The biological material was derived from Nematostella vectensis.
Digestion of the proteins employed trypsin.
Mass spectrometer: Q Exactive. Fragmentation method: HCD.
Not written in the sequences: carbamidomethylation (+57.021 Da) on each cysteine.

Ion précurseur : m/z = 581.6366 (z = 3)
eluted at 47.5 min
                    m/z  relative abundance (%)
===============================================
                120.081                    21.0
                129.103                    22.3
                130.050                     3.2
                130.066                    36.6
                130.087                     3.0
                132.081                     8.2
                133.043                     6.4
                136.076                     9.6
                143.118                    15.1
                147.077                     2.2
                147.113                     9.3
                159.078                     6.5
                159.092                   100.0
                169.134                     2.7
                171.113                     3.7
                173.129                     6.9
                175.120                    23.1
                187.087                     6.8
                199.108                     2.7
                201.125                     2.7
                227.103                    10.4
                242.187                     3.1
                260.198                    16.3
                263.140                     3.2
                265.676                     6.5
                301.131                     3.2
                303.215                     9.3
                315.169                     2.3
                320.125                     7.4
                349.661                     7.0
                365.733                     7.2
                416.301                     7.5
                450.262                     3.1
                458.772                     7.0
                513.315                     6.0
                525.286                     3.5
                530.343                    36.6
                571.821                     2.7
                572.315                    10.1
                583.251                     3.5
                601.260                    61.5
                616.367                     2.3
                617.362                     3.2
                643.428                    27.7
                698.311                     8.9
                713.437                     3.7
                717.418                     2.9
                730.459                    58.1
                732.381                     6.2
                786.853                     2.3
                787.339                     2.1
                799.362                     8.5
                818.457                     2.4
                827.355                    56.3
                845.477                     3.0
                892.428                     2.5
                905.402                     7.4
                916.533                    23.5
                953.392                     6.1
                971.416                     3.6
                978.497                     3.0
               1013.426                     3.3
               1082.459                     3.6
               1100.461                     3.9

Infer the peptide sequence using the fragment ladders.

Precursor m/z = 581.6366, charge = 3+, neutral mass = 1741.888 Da.

From the C-terminus, the y series, with water plus one proton (19.018) as its origin:
y1 175.120: +156.102 = R
y2 303.215: +128.095 = K
y3 416.301: +113.086 = L/I
y4 530.343: +114.042 = N
y5 643.428: +113.085 = L/I
y6 730.459: +87.031 = S
y7 916.533: +186.074 = W
Interval from the last y ion to the full peptide (MH+): 826.36 = residues left unassigned

b ladder as read from the N-terminus, with a proton (1.007) as the base:
b? 601.260: +600.253 = residues left unassigned
b? 698.311: +97.051 = P
b? 827.355: +129.044 = E
b? 1013.426: +186.071 = W
b? 1100.461: +87.035 = S

That gives {600.253}PEWSLNLKR; these steps do not settle the rest. Read L as L or I.

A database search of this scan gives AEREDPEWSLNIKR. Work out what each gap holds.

600.253: AERED, 600.250 by calculation
The peptide's calculated mass is 1741.875 Da.

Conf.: secure, 99%
Identified fragments: imm. W at 159.092; internal-SL-CO at 173.129; y1 at 175.120; internal-PE-CO at 199.108; internal-SL at 201.125; internal-PE at 227.103; internal-IK at 242.187; y4 2+ at 265.676; b5 2+ at 301.131; y2 at 303.215; internal-SLN at 315.169; b6 2+ at 349.661; y6 2+ at 365.733; y3 at 416.301; y7-NH3 2+ at 450.262; y7 2+ at 458.772; y4-NH3 at 513.315; y4 at 530.343; y9 2+ at 571.821; b5-H2O at 583.251; b5 at 601.260; y5 at 643.428; b6 at 698.311; y6-NH3 at 713.437; y6 at 730.459; a7 at 799.362; b7 at 827.355; y7 at 916.533; b8 at 1013.426; b9-H2O at 1082.459; b9 at 1100.461